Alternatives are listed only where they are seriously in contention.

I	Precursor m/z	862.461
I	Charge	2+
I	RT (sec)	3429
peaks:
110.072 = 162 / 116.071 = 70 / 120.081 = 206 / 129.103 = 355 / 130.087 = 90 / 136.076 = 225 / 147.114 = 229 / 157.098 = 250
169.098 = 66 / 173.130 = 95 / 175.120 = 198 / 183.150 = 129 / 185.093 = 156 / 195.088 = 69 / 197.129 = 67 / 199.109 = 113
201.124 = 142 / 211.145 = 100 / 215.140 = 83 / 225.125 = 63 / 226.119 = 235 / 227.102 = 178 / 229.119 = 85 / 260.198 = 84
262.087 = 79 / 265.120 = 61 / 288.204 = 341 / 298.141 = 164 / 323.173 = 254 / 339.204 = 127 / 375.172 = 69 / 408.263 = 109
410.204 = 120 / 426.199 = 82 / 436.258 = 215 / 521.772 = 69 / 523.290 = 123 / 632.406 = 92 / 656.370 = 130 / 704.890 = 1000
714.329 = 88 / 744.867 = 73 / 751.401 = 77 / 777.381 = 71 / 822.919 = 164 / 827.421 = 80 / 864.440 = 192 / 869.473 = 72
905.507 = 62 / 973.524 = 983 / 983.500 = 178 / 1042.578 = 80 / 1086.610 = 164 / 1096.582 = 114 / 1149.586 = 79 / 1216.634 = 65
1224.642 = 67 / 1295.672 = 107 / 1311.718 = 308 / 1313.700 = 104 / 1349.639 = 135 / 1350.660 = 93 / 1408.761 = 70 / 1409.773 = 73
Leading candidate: EVSPPQIPEDLSTAIK
Match probability: 99%
Next best: nothing close
Calculated mass: 1722.9040 Da
Bond coverage: 8 of 15
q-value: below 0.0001
Observed mass: 1722.907 Da
Explained peaks:
147.11	y1
260.20	y2
632.41	y6
973.52	y9
1086.61	y10
1311.72	y12
656.37	y12^2
1408.76	y13
704.89	y13^2
229.12	b2
751.40	b7
129.10	y1-H2O
130.09	y1-NH3
298.14	b3-H2O
201.12	a2
323.17	PPQ internal
339.20	PQI internal
410.20	SPPQ internal
436.26	PPQI internal
1409.77	y13 M+1
Likely interfering peptide: SIPEAQLNYPSFSIR, 2+, precursor 861.45. Ions: y1 175.12, y2 288.20, y8 983.50, y9 1096.58, y10 1224.64, y11 1295.67

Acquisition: The proteins underwent trypsin digestion. Spectra were acquired by HCD fragmentation.